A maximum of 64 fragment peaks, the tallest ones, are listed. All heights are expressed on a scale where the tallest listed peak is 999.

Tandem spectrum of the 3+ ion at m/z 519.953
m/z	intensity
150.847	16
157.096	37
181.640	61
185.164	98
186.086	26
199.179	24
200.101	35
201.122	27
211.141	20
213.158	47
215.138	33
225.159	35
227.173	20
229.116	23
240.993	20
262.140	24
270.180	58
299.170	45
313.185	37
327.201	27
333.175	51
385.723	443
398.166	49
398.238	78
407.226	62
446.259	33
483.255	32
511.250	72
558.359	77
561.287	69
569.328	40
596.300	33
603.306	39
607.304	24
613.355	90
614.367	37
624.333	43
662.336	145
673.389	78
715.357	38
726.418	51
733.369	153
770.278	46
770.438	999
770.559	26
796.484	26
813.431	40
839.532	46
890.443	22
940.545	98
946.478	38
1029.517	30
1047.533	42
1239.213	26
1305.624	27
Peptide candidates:
1. VINAITGGVATDIADK [99%]
Mods: none | Matched intensity: 25% | Bond coverage: 12 of 15 | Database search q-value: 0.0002 | From protein: NADPH-dependent 1-acyldihydroxyacetone phosphate reductase (AYR1, P40471) | Location: 182-197 | Precursor neutral mass: 1556.837 Da
Fragment ions: y2 (262.140), y3 (333.175), y4 (446.259), y5 (561.287), y6 (662.336), y7 (733.369), y10 (946.478), y11 (1047.533), b2 (213.158), b3 (327.201), b4 (398.238), b8 (726.418), y7-H2O (715.357), y11-H2O (1029.517), a2 (185.164), int(INA) (299.170)

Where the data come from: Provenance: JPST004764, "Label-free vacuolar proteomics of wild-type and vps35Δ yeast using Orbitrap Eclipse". Species: Saccharomyces cerevisiae. Conditions of this sample: strain: BY4741; material: isolated vacuoles; genotype: wild type; time: stationary phase. The protein sample was treated with trypsin for digestion. Data were collected with HCD fragmentation on Orbitrap Eclipse.